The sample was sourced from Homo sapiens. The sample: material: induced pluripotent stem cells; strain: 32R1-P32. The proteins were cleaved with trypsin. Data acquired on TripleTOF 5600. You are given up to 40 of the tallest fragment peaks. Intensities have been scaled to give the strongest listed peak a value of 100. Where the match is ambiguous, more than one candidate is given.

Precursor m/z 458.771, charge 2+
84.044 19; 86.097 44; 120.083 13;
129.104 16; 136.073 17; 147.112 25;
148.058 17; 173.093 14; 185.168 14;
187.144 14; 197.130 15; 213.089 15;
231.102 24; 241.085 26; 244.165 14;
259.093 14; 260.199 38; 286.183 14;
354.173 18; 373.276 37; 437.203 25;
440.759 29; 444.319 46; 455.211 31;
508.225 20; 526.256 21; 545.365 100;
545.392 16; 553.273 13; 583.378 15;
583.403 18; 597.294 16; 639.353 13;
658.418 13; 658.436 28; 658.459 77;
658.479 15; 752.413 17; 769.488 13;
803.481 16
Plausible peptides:
#1 EELTAILK | 99%
Calculated mass: 915.5277 Da | Matched intensity: 59% | Residues whose order the peaks leave open: none
Explained peaks: 545.365 [y5]; 658.459 [y6]; 444.319 [y4]; 86.097 [L/I immonium]; 260.199 [y2]; 373.276 [y3]; 455.211 [b4-H2O]; 241.085 [b2-H2O]; 147.112 [y1]; 231.102 [a2]; 526.256 [b5-H2O]; 84.044 [E-H2O immonium]; 752.413 [b7-H2O]; 129.104 [y1-H2O]; 259.093 [b2]; 173.093 [internal TA]; 769.488 [y7-H2O]